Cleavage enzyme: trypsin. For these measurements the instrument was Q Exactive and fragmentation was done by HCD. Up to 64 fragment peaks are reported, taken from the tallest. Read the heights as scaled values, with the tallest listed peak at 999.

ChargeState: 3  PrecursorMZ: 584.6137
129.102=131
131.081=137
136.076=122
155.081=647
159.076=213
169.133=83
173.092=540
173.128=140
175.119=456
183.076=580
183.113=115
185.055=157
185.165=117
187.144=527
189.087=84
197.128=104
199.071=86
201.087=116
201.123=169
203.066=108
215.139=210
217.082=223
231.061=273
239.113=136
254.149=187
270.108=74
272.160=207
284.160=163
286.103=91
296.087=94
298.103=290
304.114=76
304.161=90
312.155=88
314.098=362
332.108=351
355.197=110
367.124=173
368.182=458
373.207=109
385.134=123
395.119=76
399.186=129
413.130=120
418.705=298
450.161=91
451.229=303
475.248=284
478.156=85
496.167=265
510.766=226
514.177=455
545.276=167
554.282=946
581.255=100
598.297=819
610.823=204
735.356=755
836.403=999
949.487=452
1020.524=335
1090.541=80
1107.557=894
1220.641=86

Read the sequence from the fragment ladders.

With a charge of 3+, the precursor at m/z 584.6137 amounts to 1750.819 Da as a neutral molecule.

y ions read from the C-terminal end; the starting point is water plus a proton (19.018):
y1 175.119: +156.101 = R
y2 304.161: +129.042 = E
y3 451.229: +147.068 = F
y4 598.297: +147.068 = F
y5 735.356: +137.059 = H
y6 836.403: +101.047 = T
y7 949.487: +113.084 = L/I
y8 1020.524: +71.037 = A
y9 1107.557: +87.033 = S
y10 1220.641: +113.084 = L/I
Mass difference, last y ion to MH+: 531.19 = an unresolved gap

These steps get as far as <531.19>LSALTHFFER, leaving the gaps open. Any L could be I.

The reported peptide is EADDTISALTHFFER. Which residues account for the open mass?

531.19 = EADDT (calculated 531.181)
The peptide's calculated mass is 1750.816 Da.

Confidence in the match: very high, 99%
Assigned peaks:
131.081 → internal-SA-CO
159.076 → internal-SA
173.092 → a2
173.128 → internal-IS-CO
175.119 → y1
183.076 → b2-H2O
183.113 → internal-IS-H2O
187.144 → internal-TI-CO
189.087 → internal-DT-CO
197.128 → internal-TI-H2O
199.071 → internal-DT-H2O
201.087 → b2
201.123 → internal-IS
203.066 → internal-DD-CO
215.139 → internal-TI
217.082 → internal-DT
231.061 → internal-DD
239.113 → internal-TH
254.149 → internal-ISA-H2O
272.160 → internal-ISA
298.103 → b3-H2O
304.161 → y2
314.098 → internal-DDT-H2O
332.108 → internal-DDT
368.182 → y5++
373.207 → internal-TISA
413.130 → b4-H2O
418.705 → y6++
451.229 → y3
475.248 → y7++
510.766 → y8++
514.177 → b5-H2O
545.276 → y9-H2O++
554.282 → y9++
598.297 → y4
610.823 → y10++
735.356 → y5
836.403 → y6
949.487 → y7
1020.524 → y8
1107.557 → y9
1220.641 → y10